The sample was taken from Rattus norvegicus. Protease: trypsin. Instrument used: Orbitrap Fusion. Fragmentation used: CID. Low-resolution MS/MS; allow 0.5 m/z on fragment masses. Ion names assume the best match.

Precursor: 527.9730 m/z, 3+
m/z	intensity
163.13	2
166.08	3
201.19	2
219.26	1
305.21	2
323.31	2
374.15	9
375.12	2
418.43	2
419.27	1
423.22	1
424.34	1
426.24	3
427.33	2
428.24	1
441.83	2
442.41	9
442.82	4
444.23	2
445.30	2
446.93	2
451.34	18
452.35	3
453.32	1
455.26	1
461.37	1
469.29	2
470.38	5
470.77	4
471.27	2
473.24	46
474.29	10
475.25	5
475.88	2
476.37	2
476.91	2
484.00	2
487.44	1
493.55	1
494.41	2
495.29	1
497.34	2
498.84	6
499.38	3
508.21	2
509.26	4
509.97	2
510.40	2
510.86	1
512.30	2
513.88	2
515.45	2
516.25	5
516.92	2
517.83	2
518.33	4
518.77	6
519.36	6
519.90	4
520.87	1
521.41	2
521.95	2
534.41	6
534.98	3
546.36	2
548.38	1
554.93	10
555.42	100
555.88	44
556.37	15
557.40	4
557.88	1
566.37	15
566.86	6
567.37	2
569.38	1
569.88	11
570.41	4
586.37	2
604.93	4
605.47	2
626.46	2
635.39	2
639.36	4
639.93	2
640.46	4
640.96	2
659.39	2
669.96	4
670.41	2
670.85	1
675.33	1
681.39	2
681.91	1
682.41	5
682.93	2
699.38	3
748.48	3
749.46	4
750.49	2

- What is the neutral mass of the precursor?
  The calculation (m/z − 1.00728) × 3 returns 1580.897 Da.

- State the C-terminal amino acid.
  Lysine, symbol K.

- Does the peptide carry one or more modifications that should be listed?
  Affirmative: acetylation on the N-terminus, an iTRAQ 8-plex tag on K7 and an iTRAQ 8-plex tag on K8.

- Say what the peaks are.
  b3 (374.15); b3 13C (375.12); y2(2+) (442.41); y1 (451.34); y1 13C (452.35); b4 (473.24); b4 13C (474.29); y4(2+) (555.42); b7(2+) (566.37); y5(2+) (604.93); y6(2+) (640.46); b6 (699.38)

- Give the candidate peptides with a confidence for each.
  (+42.01)-MEAVPEK(+304.21)K(+304.21) (high, 98%)

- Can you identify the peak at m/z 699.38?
  m/z 699.38 = b6; the first 6 residues (MEAVPE), charge 1+.

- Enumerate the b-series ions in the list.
  b3, b4, b6 and b7.

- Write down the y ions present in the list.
  y1, y2, y4, y5 and y6.

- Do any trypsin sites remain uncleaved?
  1 found, after K7.